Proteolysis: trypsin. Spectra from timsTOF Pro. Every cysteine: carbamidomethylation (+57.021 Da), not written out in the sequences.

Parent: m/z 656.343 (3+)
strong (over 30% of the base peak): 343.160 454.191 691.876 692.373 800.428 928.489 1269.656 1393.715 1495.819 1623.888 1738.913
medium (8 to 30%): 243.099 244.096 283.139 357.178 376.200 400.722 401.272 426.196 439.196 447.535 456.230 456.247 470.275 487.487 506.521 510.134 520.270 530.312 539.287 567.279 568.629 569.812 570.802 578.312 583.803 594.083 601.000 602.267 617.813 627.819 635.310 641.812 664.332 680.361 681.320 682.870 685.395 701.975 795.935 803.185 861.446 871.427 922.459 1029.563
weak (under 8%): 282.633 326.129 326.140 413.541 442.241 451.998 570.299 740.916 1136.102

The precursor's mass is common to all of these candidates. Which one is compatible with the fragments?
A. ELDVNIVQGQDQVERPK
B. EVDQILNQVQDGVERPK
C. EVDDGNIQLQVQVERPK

Answer: B (EVDQILNQVQDGVERPK). Matched b and y ions: 0 for A, 10 for B and 2 for C.

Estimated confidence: 99%
Labelled peaks: y6 = 685.395 | y7 = 800.428 | y7++ = 400.722 | y8 = 928.489 | y10++ = 578.312 | y11 = 1269.656 | y12++ = 691.876 | y13 = 1495.819 | y14 = 1623.888 | y15 = 1738.913 | y8-NH3++ = 456.230 | y12-H2O++ = 682.870 | y15-NH3++ = 861.446 | b4-H2O = 454.191 | b5-H2O = 567.279 | b6-H2O = 680.361 | b8-H2O = 922.459 | int. VDQ = 343.160 | int. DQI = 357.178 | int. GVER = 442.241 | int. VDQI = 456.247 | y12++ isotope = 692.373